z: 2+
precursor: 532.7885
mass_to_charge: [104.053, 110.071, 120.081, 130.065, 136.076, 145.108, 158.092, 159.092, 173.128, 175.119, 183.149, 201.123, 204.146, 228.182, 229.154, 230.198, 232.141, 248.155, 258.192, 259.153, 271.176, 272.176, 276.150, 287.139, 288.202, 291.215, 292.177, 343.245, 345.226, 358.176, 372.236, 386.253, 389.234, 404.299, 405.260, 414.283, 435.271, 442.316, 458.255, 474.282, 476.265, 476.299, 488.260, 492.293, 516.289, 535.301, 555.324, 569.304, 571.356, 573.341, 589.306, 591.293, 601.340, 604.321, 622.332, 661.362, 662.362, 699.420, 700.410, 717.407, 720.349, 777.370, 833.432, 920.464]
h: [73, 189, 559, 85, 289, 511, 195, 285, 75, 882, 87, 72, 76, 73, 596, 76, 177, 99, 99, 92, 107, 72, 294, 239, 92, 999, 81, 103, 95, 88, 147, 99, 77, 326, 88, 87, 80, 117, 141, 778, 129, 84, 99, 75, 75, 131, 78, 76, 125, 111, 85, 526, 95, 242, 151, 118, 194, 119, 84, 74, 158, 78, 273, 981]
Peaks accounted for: y1 +R = 175.119 | y2 +I = 288.202 | y3 +W = 474.282 | y4 +D = 589.306 | y5 +M = 720.349 | y6 +L = 833.432 | b1 +(itraq4)-S = 232.141 | b2 +L = 345.226 | b3 +M = 476.265 | b4 +D = 591.293 | b5 +W = 777.370 | y1-NH3 = 158.092 | y2-NH3 = 271.176 | b3-H2O = 458.255 | a1 = 204.146 | Imm-M = 104.053 | Imm-W = 159.092 | intact tag = 145.108
Likeliest peptide: (itraq4)-SLMDWIR (confident, 99%)
Formula: C45[13C]3H77N12[15N]O12S | Taxon: Mus musculus

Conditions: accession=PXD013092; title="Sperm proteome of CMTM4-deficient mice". The sample analysed here came from Mus musculus. Experimental condition: material: sperm; itraq mix: Cmtm4 knockout and wild type. Proteins were digested with trypsin. Source instrument: Q Exactive.